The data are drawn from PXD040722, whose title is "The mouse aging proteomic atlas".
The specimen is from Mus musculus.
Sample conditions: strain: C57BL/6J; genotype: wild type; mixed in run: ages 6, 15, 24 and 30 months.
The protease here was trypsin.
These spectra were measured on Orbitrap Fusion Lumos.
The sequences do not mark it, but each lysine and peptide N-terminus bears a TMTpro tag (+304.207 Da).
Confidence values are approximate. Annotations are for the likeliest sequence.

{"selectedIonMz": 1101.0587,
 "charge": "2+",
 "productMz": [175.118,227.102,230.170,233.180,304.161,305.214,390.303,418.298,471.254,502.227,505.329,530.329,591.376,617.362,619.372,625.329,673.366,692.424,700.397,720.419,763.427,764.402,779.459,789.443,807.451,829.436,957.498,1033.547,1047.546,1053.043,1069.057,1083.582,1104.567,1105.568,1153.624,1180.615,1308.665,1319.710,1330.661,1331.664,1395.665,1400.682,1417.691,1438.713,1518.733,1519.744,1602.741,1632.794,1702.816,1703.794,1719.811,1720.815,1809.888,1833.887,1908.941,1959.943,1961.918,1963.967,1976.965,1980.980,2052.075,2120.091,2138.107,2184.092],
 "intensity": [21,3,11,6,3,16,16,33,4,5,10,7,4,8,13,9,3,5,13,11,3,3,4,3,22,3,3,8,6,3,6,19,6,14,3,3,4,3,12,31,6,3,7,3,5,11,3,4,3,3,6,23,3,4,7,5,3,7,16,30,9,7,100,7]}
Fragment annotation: 175.118 [y1], 304.161 [y2], 305.214 [whole tag], 390.303 [a1], 418.298 [b1], 502.227 [int. PEFQ], 505.329 [b2], 530.329 [y4], 591.376 [a3], 617.362 [y5], 619.372 [b3], 692.424 [a4], 700.397 [y6-CH4SO], 720.419 [b4], 764.402 [y6], 779.459 [a5], 789.443 [b5-H2O], 807.451 [b5], 829.436 [y7-CH4SO], 957.498 [y8-CH4SO], 1033.547 [b7], 1069.057 [precursor-CH4SO 2+], 1104.567 [y9-CH4SO], 1180.615 [b8], 1308.665 [b9], 1330.661 [y11-CH4SO], 1417.691 [y12-CH4SO], 1518.733 [y13-CH4SO], 1632.794 [y14-CH4SO], 1719.811 [y15-CH4SO]
Top hit: LSNTSPEFQEM[+15.9949]SLLER [99%]
Chemical formula: C88[13C]7H154N22[15N]2O33S
Calculated mass: 2200.1006 Da
Share of listed intensity explained: 42%
Bond coverage: 13 of 15
Protein: Phosphatidylinositol-3-phosphatase SAC1 (Sacm1l, Q9EP69)
Protein positions: 146-161
Measured neutral mass: 2200.103 Da
Order taken from the database: P6-E7